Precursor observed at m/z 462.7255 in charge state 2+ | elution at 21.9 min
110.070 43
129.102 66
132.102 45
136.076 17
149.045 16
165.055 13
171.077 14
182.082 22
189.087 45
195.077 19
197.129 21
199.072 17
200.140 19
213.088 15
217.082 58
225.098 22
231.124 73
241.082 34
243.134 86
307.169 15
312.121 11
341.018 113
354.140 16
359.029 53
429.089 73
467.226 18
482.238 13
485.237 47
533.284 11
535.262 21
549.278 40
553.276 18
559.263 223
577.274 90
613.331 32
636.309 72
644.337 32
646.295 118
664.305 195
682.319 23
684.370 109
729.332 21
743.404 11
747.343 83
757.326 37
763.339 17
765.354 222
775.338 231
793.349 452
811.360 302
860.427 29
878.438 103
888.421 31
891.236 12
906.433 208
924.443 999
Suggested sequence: [-17.0265]-QEAKHSEL
Estimated probability: 99%
Explained intensity: 66%
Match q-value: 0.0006
Protein: Protein UXT (UXT, Q9UBK9)
Residues: 60-67
Observed mass: 923.436 Da
Stretches of unproven order: Q1-E2
Matched peaks:
imm H 110.070
y1 132.102
a2 213.088
b2 241.082
y2-H2O 243.134
y5 2+ 307.169
b3 312.121
internal HSE 354.140
y4-H2O 467.226
internal KHSE 482.238
y4 485.237
a5 549.278
b5-H2O 559.263
b5 577.274
y5 613.331
a6 636.309
b6-H2O 646.295
b6 664.305
y6 684.370
a7 765.354
b7-H2O 775.338
b7 793.349
p 924.443

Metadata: The sample was sourced from Homo sapiens. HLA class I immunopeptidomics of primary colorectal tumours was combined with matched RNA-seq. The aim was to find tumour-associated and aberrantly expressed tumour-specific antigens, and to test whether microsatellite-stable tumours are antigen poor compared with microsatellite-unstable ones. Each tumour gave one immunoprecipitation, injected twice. Experimental condition: material: primary tumor tissue (colon); clinical group: colorectal adenocarcinoma; extract: HLA class I peptides (W6/32 immunoprecipitation). These peptides were analyzed without prior protease digestion. Instrument of acquisition: Orbitrap Ascend.